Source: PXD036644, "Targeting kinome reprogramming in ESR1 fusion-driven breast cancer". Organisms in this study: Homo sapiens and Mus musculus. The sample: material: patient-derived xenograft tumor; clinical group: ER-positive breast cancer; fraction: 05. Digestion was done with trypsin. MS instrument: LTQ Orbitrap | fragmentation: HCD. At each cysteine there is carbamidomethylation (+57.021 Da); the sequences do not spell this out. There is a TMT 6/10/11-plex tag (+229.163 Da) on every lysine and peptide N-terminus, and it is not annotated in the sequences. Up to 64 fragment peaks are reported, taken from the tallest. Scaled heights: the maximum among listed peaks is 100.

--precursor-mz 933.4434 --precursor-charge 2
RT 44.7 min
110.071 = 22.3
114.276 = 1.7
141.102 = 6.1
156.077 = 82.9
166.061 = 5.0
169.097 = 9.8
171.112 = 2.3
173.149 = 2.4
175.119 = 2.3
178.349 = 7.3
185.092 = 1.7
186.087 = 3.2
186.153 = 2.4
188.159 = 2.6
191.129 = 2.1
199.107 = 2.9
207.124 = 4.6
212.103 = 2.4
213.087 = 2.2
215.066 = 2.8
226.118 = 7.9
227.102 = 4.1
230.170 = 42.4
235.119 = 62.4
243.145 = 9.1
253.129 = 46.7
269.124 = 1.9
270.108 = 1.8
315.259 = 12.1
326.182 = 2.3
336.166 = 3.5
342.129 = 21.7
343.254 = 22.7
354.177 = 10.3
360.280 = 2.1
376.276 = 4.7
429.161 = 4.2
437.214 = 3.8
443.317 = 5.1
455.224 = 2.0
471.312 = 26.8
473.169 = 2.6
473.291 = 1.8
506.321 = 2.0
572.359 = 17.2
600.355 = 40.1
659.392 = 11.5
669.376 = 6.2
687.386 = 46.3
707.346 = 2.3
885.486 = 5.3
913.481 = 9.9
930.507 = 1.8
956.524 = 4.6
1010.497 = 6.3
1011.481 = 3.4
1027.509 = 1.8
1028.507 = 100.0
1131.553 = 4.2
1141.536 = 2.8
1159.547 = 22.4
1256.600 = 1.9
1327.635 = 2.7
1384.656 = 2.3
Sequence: LQESPEDMPAGQTPH
Assignment confidence: secure, 99%
Theoretical neutral mass: 1864.8828 Da
Intensity explained: 90%
Backbone bonds with an ion: 13 of 14
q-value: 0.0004
Observed mass: 1864.872 Da
Peptide ends: one end was not made by the enzyme
Residues whose order the peaks leave open: P5-E6
Fragment assignments:
b7: 1028.507
y1: 156.077
y2-H2O: 235.119
y2: 253.129
b4: 687.386
tag ion: 230.170
b3: 600.355
b2: 471.312
b1: 343.254
b8: 1159.547
Imm-H: 110.071
internal PED: 342.129
a3: 572.359
a1: 315.259
a4: 659.392
y3: 354.177
b6: 913.481
internal PA: 169.097
internal PAG: 226.118
b7-H2O: 1010.497
b4-H2O: 669.376
internal PA-CO: 141.102
a6: 885.486
a2: 443.317
a8: 1131.553
internal SPED: 429.161
internal PE: 227.102
y3-H2O: 336.166
b7-NH3: 1011.481
internal GQ: 186.087
internal TP: 199.107
b8-H2O: 1141.536
b10: 1327.635
internal PEDM: 473.169
internal TP-CO: 171.112
b11: 1384.656
y7: 707.346
internal PAGQT: 455.224
b9: 1256.600
internal SP: 185.092